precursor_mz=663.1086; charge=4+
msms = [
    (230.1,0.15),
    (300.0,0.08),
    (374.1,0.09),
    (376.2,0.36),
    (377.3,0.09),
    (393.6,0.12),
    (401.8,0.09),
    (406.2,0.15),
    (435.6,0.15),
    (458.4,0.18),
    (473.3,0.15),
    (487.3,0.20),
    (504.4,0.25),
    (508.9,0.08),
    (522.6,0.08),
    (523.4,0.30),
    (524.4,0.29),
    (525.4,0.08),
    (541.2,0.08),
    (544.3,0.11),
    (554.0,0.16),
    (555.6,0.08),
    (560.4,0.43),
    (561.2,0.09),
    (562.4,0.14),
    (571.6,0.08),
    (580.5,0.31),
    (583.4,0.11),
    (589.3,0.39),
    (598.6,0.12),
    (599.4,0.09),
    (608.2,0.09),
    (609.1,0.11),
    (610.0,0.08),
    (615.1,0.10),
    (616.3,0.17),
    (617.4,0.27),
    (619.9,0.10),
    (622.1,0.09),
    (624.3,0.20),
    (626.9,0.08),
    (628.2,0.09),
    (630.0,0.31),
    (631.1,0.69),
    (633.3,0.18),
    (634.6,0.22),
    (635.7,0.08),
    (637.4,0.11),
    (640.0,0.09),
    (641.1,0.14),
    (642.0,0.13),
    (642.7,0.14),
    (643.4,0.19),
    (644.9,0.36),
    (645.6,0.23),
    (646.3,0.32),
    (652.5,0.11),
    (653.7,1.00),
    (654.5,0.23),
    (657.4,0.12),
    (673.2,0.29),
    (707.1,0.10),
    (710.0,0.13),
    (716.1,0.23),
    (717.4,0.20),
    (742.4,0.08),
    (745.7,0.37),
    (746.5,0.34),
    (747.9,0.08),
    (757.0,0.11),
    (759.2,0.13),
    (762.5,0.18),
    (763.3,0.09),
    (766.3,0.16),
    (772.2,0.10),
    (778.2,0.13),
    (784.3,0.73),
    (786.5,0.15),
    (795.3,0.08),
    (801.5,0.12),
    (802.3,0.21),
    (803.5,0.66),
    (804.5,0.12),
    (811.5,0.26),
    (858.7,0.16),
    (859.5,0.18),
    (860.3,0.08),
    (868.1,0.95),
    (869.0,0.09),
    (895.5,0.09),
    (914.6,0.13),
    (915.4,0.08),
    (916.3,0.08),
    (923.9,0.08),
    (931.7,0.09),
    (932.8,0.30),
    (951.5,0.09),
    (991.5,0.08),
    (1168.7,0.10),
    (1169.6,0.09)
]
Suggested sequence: LWK[TMT6plex]EEEDGQWK[TMT6plex]EEQK[TMT6plex]
Posterior probability: 99%
Modifications: a TMT 6/10/11-plex tag on K3, a TMT 6/10/11-plex tag on K11 and a TMT 6/10/11-plex tag on K15 | Molecular formula: C111[13C]12H188N25[15N]3O36 | Theoretical neutral mass: 2648.4055 Da | Precursor mass error: -0.1 ppm | Intensity explained: 39% | Cleavages seen: 13 of 14 | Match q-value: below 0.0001 | Protein match: Protein SEC13 homolog (SEC13, P55735) | Species: Homo sapiens | Measured neutral mass: 2648.405 Da | Stretches of unproven order: L1-W2
What each peak is:
  300.0 b2
  376.2 y1
  377.3 y1 13C
  458.4 b5^2
  504.4 y2
  560.4 y5^2
  580.5 b7^2
  609.1 b8^2
  630.0 b11^3
  633.3 y3
  653.7 y6^2
  657.4 b3
  673.2 b9^2 or b12^3
  717.4 y7^2
  745.7 y8^2
  762.5 y4
  763.3 y4 13C
  784.3 y13^3
  786.5 b4
  803.5 y9^2
  868.1 y10^2
  932.8 y11^2

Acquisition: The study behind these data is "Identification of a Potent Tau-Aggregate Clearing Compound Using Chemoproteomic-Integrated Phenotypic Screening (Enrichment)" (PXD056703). Sample origin: Homo sapiens. Recorded for this sample: strain: SH-SY5Y; material: cell lysate; extract: streptavidin enrichment of probe-labelled proteins. Digested with trypsin. Fragment spectra were generated by CID and measured on Orbitrap Fusion Lumos. Fragment tolerance: 0.5 m/z.